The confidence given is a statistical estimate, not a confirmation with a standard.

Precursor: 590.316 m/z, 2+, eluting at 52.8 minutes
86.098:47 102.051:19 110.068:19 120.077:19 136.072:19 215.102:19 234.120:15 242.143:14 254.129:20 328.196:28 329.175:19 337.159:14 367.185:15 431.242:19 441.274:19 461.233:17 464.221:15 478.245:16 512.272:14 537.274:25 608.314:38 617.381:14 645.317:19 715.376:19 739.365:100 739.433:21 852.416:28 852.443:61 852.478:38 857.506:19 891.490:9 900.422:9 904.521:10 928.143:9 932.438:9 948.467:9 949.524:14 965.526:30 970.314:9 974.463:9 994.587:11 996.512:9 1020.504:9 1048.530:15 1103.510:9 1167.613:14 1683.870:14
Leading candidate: VDIIMANFTR (very high, 99%)
Modifications: none; Calculated mass: 1178.6118 Da; Explained intensity: 36%; Bonds covered: 5 of 9; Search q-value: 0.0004; Measured neutral mass: 1178.617 Da
Fragment annotation:
86.098 → immonium L/I
215.102 → b(2)
441.274 → b(4)
537.274 → y(4)
608.314 → y(5)
739.365 → y(6)
852.443 → y(7)
965.526 → y(8)

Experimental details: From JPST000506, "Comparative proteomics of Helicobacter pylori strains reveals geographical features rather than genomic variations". Sample details: organism: Helicobacter pylori. The proteins had been digested by trypsin.